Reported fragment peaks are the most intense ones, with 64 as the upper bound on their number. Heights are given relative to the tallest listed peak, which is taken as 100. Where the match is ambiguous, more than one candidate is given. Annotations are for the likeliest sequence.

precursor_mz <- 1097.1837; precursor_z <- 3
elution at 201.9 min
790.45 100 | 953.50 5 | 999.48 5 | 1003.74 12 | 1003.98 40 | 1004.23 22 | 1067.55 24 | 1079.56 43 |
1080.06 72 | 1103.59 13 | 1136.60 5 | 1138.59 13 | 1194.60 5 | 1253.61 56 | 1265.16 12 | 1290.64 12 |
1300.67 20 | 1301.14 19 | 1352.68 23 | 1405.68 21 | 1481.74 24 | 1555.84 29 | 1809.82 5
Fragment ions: [(790.45, "y7"), (953.50, "y8 +Y"), (1067.55, "y9 +N"), (1138.59, "y10 +A"), (1253.61, "y11 +D"), (1352.68, "y12 +V"), (1481.74, "y13 +E"), (1290.64, "b11"), (1405.68, "b12 +D")]
Peptide call: FVLDSLRC[Carbamidomethyl]EGLDC[Carbamidomethyl]SGVEVDANYPTGFQLK
Est. probability: 0.90
Other contenders: nothing close
Modified residues: carbamidomethylation on C8 and carbamidomethylation on C13 | Elemental formula: C143H221N37O48S2 | Precursor error: -4.2 ppm | Backbone bonds with an ion: 9 of 28 | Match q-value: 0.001 | From protein: 2-ketogluconokinase (kguK, Q88HH9) | Location: 66-94 | Protein's organism: Pseudomonas putida

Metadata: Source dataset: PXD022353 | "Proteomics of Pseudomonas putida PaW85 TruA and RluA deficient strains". Sample species: Pseudomonas putida KT2440. Experimental condition: strain: PaW85 (KT2440 isogenic); material: whole cells; genotype: truA deletion; medium: M9 glucose + casamino acids; time: mid-log phase. Proteins were digested with trypsin. The measurements were made on LTQ Orbitrap XL.